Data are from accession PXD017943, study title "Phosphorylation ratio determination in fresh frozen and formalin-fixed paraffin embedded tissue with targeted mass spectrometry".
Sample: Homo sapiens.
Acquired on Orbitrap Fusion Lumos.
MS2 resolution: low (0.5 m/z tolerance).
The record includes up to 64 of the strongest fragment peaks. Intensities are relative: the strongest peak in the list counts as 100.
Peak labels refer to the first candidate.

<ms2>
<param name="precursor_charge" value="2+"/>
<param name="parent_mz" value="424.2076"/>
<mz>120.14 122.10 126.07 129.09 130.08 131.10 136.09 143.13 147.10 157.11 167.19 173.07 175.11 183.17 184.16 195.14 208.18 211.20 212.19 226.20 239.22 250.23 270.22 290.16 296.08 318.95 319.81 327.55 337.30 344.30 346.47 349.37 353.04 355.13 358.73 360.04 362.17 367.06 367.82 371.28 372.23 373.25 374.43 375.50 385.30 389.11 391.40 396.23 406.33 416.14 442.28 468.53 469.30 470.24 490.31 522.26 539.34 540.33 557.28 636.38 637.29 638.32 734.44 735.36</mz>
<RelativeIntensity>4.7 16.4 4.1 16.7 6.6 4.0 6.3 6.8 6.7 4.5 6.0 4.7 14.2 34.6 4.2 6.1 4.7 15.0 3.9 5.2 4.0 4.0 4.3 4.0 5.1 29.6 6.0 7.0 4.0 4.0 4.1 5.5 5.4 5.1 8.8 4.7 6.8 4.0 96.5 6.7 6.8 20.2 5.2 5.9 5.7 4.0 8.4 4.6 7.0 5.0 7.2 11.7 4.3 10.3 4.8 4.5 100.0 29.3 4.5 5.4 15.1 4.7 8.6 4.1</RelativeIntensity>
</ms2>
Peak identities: {"175.11": "y1 +R", "373.25": "y3 +PT", "637.29": "y5 +PS(ph)", "734.44": "y6 +P", "367.82": "y6(2+)", "211.20": "b2 +LP", "157.11": "y1-H2O", "442.28": "y4-H3PO4", "522.26": "y4-H2O", "539.34": "y5-H3PO4", "636.38": "y6-H3PO4", "358.73": "y6-H2O(2+)", "290.16": "b3-H2O", "183.17": "a2", "318.95": "y6-H3PO4(2+) or y5(2+)", "374.43": "y3 13C", "638.32": "y5 13C", "735.36": "y6 13C"}
Best candidate: LPPS(ph)PTR 0.95
Modifications: phosphorylation on S4 | Precursor mass error: +0.7 ppm | Share of listed intensity explained: 56% | Taxon: Homo sapiens